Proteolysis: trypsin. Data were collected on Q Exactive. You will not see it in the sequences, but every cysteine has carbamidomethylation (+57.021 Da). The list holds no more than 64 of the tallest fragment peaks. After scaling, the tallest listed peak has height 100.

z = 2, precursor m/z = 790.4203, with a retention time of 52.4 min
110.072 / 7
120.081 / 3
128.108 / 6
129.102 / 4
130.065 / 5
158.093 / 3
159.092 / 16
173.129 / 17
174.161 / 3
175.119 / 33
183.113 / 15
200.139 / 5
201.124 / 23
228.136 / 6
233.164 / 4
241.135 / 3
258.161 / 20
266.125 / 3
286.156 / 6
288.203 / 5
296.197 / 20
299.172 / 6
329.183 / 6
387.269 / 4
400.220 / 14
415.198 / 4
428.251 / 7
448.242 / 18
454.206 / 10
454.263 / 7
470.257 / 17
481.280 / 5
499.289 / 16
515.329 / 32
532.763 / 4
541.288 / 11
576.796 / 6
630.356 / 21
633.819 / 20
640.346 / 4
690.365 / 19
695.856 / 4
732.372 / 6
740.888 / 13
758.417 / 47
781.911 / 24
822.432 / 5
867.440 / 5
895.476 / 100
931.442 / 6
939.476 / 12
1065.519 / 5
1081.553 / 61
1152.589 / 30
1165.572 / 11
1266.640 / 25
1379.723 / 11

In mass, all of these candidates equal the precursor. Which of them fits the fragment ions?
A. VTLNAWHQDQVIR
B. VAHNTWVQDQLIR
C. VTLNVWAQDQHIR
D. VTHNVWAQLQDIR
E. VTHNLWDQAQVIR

VTLNAWHQDQVIR, candidate A.

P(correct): 99%
Fragment assignments:
- imm(H), 110.072
- y1-NH3, 158.093
- imm(W), 159.092
- a2, 173.129
- y1, 175.119
- b2-H2O, 183.113
- LN-CO internal, 200.139
- b2, 201.124
- LN internal, 228.136
- HQ internal, 266.125
- y2, 288.203
- b3-H2O, 296.197
- LNA internal, 299.172
- TLN internal, 329.183
- y3, 387.269
- TLNA internal, 400.220
- b4, 428.251
- y7++, 448.242
- b5-H2O, 481.280
- b5, 499.289
- y4, 515.329
- y8-NH3++, 532.763
- y8++, 541.288
- y9++, 576.796
- y5, 630.356
- y10++, 633.819
- y11++, 690.365
- y12-NH3++, 732.372
- y12++, 740.888
- y6, 758.417
- prec-NH3++, 781.911
- b7, 822.432
- y7, 895.476
- b9, 1065.519
- y8, 1081.553
- y9, 1152.589
- y10, 1266.640
- y11, 1379.723